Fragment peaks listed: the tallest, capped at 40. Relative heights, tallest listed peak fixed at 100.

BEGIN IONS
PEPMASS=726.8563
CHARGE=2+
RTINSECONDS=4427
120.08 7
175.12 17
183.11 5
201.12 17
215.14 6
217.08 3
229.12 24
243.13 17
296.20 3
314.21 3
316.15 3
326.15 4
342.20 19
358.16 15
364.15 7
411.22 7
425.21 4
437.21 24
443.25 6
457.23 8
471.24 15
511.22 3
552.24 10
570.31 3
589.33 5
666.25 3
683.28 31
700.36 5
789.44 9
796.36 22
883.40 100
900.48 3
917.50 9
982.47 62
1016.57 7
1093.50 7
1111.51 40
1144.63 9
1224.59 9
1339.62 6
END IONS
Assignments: y1 +R 175.12; y3 +FD 437.21; y4 +D 552.24; y5 +M 683.28; y6 +I 796.36; y7 +S 883.40; y8 +V 982.47; y9 +E 1111.51; y10 +I 1224.59; y11 +D 1339.62; b2 +LD 229.12; b3 +I 342.20; b4 +E 471.24; b5 +V 570.31; y5-NH3 666.25; y9-H2O 1093.50; a2 201.12; a3 314.21; a4 443.25; internal IE-CO 215.14; internal IE 243.13; internal EVS 316.15; internal DIE 358.16; internal DIEV 457.23; imm(F) 120.08
Likeliest peptide: LDIEVSIMDFDR
P(correct): 99%
Modified residues: none | Elemental formula: C63H101N15O22S | Intensity explained: 85% | Protein match: D-alanyl carrier protein (dltC, P0C426) | Location: 50-61 | Taxon: Staphylococcus aureus | Measured neutral mass: 1451.698 Da | Stretches of unproven order: F10-D11

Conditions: The sample was obtained from Staphylococcus aureus. The sample: extract: insoluble protein fraction, trypsin digest. Digested with trypsin. Tandem mass spectra were obtained on Q Exactive.